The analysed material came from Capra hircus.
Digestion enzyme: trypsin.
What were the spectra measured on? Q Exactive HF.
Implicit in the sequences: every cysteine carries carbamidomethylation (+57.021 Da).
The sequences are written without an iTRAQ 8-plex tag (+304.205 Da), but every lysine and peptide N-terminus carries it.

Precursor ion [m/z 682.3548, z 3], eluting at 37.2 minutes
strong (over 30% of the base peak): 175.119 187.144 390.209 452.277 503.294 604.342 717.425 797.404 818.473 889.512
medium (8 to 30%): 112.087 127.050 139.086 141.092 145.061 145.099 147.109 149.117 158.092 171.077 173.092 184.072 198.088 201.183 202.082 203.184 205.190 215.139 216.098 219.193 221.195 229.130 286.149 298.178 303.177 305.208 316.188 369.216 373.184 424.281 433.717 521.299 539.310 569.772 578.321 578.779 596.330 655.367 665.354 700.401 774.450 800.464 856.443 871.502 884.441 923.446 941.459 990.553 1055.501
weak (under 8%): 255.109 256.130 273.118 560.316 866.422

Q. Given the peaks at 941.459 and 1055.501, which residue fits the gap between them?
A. Gap: 114.042 | Match: asparagine (N) | Residue mass: 114.043

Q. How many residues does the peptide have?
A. The peptide has 18 residues.

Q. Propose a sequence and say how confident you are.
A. FSGSNSGNTATLTISGAR, 0.99

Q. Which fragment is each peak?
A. 112.087 = immonium R-NH3; 127.050 = int(SG-H2O); 145.061 = int(SG); 145.099 = int(TA-CO); 158.092 = y1-NH3; 173.092 = int(TA); 175.119 = y1; 184.072 = int(SN-H2O); 187.144 = int(TL-CO); 198.088 = int(NT-H2O); 202.082 = int(SN); 215.139 = int(TL); 216.098 = int(NT); 229.130 = y2-NH3; 255.109 = int(GNT-H2O); 273.118 = int(GNT); 286.149 = y3-NH3; 298.178 = int(TLT-H2O); 303.177 = y3; 316.188 = int(TLT); 373.184 = y4-NH3; 390.209 = y4; 424.281 = a1; 452.277 = b1; 503.294 = y5; 521.299 = b2-H2O; 539.310 = b2; 578.321 = b3-H2O; 596.330 = b3; 604.342 = y6; 665.354 = b4-H2O; 700.401 = y7-NH3; 717.425 = y7; 797.404 = b5; 800.464 = y8-H2O; 818.473 = y8; 856.443 = a6; 866.422 = b6-H2O; 871.502 = y9-H2O; 884.441 = b6; 889.512 = y9; 923.446 = b7-H2O; 941.459 = b7; 990.553 = y10; 1055.501 = b8

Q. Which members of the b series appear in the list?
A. b1, b2, b3, b5, b6, b7 and b8.

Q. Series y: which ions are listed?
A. y1, y3, y4, y5, y6, y7, y8, y9 and y10.

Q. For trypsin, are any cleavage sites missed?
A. None were missed.